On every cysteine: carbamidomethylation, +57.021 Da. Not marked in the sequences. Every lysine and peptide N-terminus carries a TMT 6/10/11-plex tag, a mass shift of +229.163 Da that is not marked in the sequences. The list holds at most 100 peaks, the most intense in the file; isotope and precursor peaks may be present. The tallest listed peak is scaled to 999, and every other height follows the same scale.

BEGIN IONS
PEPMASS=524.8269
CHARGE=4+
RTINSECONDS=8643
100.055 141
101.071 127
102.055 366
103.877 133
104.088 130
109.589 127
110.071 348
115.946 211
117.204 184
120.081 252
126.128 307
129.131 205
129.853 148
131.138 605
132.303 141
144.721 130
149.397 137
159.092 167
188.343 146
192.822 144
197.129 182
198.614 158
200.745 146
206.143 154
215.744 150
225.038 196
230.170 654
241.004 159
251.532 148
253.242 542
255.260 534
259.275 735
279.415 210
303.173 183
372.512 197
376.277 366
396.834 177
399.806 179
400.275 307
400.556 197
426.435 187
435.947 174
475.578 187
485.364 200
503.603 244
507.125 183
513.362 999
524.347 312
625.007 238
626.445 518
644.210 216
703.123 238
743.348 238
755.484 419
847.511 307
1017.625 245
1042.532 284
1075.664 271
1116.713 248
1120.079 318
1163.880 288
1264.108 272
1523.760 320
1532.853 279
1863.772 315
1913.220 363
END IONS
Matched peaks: 1017.625 -> y7; 1116.713 -> y8 +V; 400.275 -> b2 +LG; 513.362 -> b3 +L; 626.445 -> b4 +L; 755.484 -> b5 +E; 485.364 -> a3; 101.071 -> Imm-Q; 102.055 -> Imm-E; 230.170 -> tag ion; 126.128 -> tag reporter; 129.131 -> tag reporter; 131.138 -> tag reporter
Peptide: LGLLEQPVVIESGKR
Chance of being right: 90%
Calculated monoisotopic mass: 2095.2771 Da; Mass error: +0.7 ppm; Intensity explained: 30%; Cleavages seen: 6 of 14; Source protein: Protein DEK (MGAL_10B037649, A0A8B6DCF7); Position in protein: 125-139; Taxon: Mytilus galloprovincialis; Order not fixed by the main ion series: L1-G2, Q6-P7, V9-R15

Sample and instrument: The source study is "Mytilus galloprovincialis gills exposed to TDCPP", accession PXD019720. The sample analysed here came from Mytilus galloprovincialis. The sample: run type: fraction series; material: gills; mixed conditions: control, solvent control (acetone) and TDCPP 10 µg/L at 7 and 28 days; extract: high pH reversed-phase peptide fraction; fraction: fraction 7. The digesting enzyme was trypsin. Instrument: LTQ Orbitrap Elite.